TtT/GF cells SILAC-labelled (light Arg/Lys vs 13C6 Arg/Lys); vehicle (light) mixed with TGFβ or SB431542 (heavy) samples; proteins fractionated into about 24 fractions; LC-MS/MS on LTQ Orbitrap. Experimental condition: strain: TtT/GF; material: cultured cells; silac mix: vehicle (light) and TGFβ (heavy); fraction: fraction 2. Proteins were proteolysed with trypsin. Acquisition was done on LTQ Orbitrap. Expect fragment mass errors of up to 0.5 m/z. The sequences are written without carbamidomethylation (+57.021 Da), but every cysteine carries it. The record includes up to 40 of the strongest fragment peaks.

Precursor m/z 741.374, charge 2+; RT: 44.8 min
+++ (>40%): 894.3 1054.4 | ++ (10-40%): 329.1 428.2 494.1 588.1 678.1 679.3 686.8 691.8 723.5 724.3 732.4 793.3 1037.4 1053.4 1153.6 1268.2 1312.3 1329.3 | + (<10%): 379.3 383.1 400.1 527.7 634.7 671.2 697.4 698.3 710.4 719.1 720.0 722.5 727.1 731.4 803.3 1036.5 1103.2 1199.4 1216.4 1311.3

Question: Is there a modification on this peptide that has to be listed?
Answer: Yes. To report: a heavy SILAC label on K13.

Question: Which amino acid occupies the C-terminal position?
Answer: K = lysine.

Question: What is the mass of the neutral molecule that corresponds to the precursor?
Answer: It comes to 1480.733 Da, via (m/z − 1.00728) × 2.

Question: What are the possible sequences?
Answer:
- VNDVCTNGQDLIK[+6.0201]	0.99

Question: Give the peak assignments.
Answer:
  329.1 b3
  379.3 y3
  400.1 a4
  428.2 b4
  494.1 y4
  527.7 y9 2+
  588.1 b5
  634.7 y11 2+
  671.2 b6-H2O
  679.3 y6
  691.8 y12 2+
  732.4 p-H2O 2+
  793.3 y7
  803.3 b7
  894.3 y8
  1036.5 y9-H2O
  1037.4 y9-NH3
  1054.4 y9
  1103.2 b10
  1153.6 y10
  1199.4 b11-NH3
  1216.4 b11
  1268.2 y11
  1312.3 b12-NH3
  1329.3 b12

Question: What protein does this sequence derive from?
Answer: Spectrin alpha chain, non-erythrocytic 1 (Sptan1, P16546), residues 1926 to 1938.